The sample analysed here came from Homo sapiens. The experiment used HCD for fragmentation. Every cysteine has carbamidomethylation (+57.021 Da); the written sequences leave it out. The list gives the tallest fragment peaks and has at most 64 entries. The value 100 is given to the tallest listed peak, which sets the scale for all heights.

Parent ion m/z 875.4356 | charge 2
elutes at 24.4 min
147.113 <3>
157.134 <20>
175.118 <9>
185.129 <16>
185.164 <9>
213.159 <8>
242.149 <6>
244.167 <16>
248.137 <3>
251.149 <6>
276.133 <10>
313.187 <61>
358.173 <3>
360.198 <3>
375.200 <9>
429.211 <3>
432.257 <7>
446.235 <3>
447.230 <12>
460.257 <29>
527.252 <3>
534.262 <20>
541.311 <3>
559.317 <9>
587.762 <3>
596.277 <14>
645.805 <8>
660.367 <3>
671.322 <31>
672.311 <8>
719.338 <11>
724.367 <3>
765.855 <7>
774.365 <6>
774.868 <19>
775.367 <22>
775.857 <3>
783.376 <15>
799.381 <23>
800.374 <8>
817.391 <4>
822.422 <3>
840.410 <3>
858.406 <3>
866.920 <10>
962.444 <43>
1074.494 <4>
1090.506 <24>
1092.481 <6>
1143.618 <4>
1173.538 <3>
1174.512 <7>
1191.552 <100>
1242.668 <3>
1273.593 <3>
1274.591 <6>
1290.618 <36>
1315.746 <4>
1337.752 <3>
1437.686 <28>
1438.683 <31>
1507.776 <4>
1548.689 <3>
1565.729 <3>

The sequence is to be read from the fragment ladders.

The 2+ precursor ion, m/z 875.4356, has neutral mass 1748.857 Da.

y ladder as read from the C-terminus, with water plus a proton (19.018) as the base:
y1 175.118: +156.100 = R
y3 360.198: +185.080 = a gap that fits A + N, or G + Q (order open)
y4 447.230: +87.032 = S
y5 534.262: +87.032 = S
y6 671.322: +137.060 = H
y7 799.381: +128.059 = Q
y8 962.444: +163.063 = Y
y9 1090.506: +128.062 = Q
y10 1191.552: +101.046 = T
y11 1290.618: +99.066 = V
y12 1437.686: +147.068 = F
y13 1565.729: +128.043 = Q
How far from the last y ion to MH+? 184.13 = a gap that fits A + L/I (order open)

b series (read from the N-terminus; start 1.007, a proton):
b2 185.129: +184.122 = a gap that fits A + L/I (order open)
b3 313.187: +128.058 = Q
b4 460.257: +147.070 = F
b5 559.317: +99.060 = V
b6 660.367: +101.050 = T

Putting the steps together: <184.122>QFVTQYQHSS<185.080>R. This is not a full sequence.

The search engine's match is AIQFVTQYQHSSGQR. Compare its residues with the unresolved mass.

AI accounts for the 184.122 gap (calc. 184.121).
GQ accounts for the 185.080 gap (calc. 185.080).
Peptide mass: 1748.859 Da (calculated).

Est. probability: 99%
Identified fragments:
157.134: a2
175.118: y1
185.129: b2
242.149: int(IQ)
248.137: int(QF-CO)
276.133: int(QF)
313.187: b3
360.198: y3
375.200: int(QFV)
432.257: a4
447.230: y4
460.257: b4
534.262: y5
541.311: b5-H2O
559.317: b5
587.762: y10-NH3++
596.277: y10++
645.805: y11++
660.367: b6
671.322: y6
719.338: y12++
774.365: y13-H2O++
774.868: y13-NH3++
775.367: y13-NH3++ M+1
783.376: y13++
799.381: y7
866.920: prec-NH3++
962.444: y8
1090.506: y9
1173.538: y10-H2O
1174.512: y10-NH3
1191.552: y10
1273.593: y11-NH3
1290.618: y11
1437.686: y12
1438.683: y12 M+1
1565.729: y13